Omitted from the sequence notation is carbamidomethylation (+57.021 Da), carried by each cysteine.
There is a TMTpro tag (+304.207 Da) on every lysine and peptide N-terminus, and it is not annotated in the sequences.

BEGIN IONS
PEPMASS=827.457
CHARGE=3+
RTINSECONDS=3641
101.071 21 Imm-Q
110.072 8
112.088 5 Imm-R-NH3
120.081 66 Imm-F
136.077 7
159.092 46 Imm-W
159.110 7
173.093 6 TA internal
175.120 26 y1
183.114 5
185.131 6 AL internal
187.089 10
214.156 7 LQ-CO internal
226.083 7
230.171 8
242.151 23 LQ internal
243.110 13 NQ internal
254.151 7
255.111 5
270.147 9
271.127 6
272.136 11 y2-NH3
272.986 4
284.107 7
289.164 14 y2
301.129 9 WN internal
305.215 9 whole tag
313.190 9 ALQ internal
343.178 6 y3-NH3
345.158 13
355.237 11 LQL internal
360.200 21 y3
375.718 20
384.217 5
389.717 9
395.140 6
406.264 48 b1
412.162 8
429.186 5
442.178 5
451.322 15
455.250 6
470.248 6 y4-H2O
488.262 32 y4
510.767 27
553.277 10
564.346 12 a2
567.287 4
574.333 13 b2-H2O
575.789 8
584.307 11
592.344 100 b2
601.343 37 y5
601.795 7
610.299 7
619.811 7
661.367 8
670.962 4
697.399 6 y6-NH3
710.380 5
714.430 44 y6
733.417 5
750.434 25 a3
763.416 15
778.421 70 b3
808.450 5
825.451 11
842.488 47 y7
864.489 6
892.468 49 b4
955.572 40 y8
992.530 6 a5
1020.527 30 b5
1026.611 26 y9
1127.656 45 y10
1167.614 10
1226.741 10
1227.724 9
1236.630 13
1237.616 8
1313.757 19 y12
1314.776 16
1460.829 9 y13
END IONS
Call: TWWNQFSVTALQLLQANR
Confidence: almost certain
Modified residues: only the fixed ones | Chemical formula: C108[13C]7H175N29[15N]2O30 | Share of listed intensity explained: 71% | Cleavages seen: 16 of 17 | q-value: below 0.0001 | Source protein: Synaptic vesicle membrane protein VAT-1 homolog (Vat1, Q62465) | Residues: 317-334 | Taxon: Mus musculus | Observed mass: 2479.349 Da | Order not shown by the fragments: S7-V8

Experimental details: Sampled organism(s): Mus musculus. Sample details: material: medial prefrontal cortex. Digest: trypsin. Mass spectrometer: Orbitrap Fusion Lumos.